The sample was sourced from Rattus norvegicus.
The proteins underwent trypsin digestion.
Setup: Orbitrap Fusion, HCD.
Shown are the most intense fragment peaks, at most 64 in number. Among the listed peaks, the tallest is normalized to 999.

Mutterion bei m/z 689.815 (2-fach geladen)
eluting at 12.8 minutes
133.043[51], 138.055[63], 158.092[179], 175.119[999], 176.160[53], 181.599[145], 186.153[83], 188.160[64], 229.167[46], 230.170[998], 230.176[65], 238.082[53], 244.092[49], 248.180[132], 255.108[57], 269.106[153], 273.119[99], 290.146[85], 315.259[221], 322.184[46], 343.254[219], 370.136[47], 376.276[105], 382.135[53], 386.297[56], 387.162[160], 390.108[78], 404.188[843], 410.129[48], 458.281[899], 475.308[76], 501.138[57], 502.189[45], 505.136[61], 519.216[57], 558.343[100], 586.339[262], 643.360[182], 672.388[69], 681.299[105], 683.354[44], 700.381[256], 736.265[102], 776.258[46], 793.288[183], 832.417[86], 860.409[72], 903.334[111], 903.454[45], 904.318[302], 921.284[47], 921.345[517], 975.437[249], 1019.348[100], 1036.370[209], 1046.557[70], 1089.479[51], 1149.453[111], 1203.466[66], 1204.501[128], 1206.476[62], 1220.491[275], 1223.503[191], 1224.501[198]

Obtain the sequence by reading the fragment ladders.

A neutral mass of 1377.615 Da follows from the precursor at m/z 689.815 with charge 2+.

y series, C-terminal residue first, counted from water plus a proton (19.018):
y1 175.119: +156.101 = R
y2 290.146: +115.027 = D
y3 404.188: +114.042 = N
y4 519.216: +115.028 = D
y6 736.265: +217.049 = a gap that may be C(+57.02) + G (this step gives no order)
y7 793.288: +57.023 = G
y8 921.345: +128.057 = Q
y9 1036.370: +115.025 = D
Between the last y ion and the whole peptide (MH+): 342.25 = L/I with the terminal +229.16

b ladder as read from the N-terminus, with a proton (1.007) as the base:
b1 343.254: +342.247 = L/I with the terminal +229.16
b2 458.281: +115.027 = D
b3 586.339: +128.058 = Q
b4 643.360: +57.021 = G
b5 700.381: +57.021 = G
b6 860.409: +160.028 = C(+57.02)
b7 975.437: +115.028 = D
b8 1089.479: +114.042 = N
b9 1204.501: +115.022 = D
Delta mass, final b ion to full peptide (MH+ minus water): 156.11 = R

The matching sequence is [TMT6plex]-LDQGGC[Carbamidomethyl]DNDR, which has a calculated mass of 1377.615 Da. The steps do not tell L from I, so the letters chosen there are not shown by the ladders.

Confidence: almost certain
Marked peaks: 133.043 (immonium C(cam)), 158.092 (y1-NH3), 175.119 (y1), 230.170 (whole tag), 244.092 (DQ internal), 273.119 (y2-NH3), 290.146 (y2), 315.259 (a1), 343.254 (b1), 387.162 (y3-NH3), 390.108 (C[Carbamidomethyl]DN internal), 404.188 (y3), 458.281 (b2), 502.189 (y4-NH3), 505.136 (C[Carbamidomethyl]DND internal), 519.216 (y4), 558.343 (a3), 586.339 (b3), 643.360 (b4), 672.388 (a5), 681.299 (precursor-NH3(2+)), 683.354 (b5-NH3), 700.381 (b5), 736.265 (y6), 776.258 (y7-NH3), 793.288 (y7), 832.417 (a6), 860.409 (b6), 903.334 (y8-H2O), 904.318 (y8-NH3), 921.345 (y8), 975.437 (b7), 1019.348 (y9-NH3), 1036.370 (y9), 1089.479 (b8), 1204.501 (b9)